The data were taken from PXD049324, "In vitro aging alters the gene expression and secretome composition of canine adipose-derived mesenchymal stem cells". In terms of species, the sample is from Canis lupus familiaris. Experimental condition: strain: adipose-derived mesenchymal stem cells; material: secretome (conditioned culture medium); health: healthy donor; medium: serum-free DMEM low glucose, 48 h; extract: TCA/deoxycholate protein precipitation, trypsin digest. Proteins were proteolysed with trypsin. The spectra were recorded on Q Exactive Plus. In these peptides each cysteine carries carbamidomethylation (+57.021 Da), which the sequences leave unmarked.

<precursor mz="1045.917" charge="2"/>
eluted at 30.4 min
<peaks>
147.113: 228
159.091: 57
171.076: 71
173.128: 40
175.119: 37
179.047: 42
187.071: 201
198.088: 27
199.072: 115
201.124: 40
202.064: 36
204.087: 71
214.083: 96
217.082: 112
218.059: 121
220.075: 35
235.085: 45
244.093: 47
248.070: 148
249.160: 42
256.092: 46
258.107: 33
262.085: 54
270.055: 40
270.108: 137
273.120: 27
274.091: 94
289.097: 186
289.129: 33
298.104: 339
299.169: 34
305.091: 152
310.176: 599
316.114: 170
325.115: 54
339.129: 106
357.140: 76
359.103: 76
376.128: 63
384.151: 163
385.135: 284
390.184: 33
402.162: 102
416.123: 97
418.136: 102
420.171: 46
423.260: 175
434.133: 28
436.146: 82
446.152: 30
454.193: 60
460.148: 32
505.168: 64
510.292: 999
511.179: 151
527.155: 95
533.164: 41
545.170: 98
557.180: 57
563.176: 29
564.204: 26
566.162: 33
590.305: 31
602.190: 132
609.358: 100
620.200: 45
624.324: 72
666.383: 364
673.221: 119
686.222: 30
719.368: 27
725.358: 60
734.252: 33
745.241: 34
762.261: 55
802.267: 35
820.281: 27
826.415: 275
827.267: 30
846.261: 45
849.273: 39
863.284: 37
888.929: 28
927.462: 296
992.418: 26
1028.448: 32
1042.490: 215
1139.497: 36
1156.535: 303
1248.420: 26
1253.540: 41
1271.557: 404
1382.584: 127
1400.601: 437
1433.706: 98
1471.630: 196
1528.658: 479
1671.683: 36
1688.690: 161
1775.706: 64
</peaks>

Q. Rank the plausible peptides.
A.
- EGESCGAEDNDTCGVSLYK (0.99)

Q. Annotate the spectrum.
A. 147.113 [y1] | 173.128 [SL-CO internal] | 187.071 [b2] | 199.072 [ES-H2O internal] | 201.124 [SL internal] | 217.082 [ES internal] | 218.059 [CG internal] | 220.075 [SC-CO internal] | 248.070 [SC internal] | 258.107 [GAE internal] | 262.085 [TC internal] | 289.097 [CGA internal] | 298.104 [b3-H2O] | 305.091 [SCG internal] | 310.176 [y2] | 316.114 [b3] | 376.128 [SCGA internal] | 385.135 [b4-H2O] | 423.260 [y3] | 434.133 [GESC internal] | 446.152 [DNDT internal] | 510.292 [y4] | 545.170 [b5-H2O] | 563.176 [b5] | 602.190 [b6-H2O] | 609.358 [y5] | 620.200 [b6] | 666.383 [y6] | 673.221 [b7-H2O] | 802.267 [b8-H2O] | 820.281 [b8] | 826.415 [y7] | 927.462 [y8] | 1042.490 [y9] | 1139.497 [y10-NH3] | 1156.535 [y10] | 1253.540 [y11-H2O] | 1271.557 [y11] | 1382.584 [y12-H2O] | 1400.601 [y12] | 1471.630 [y13] | 1528.658 [y14] | 1688.690 [y15]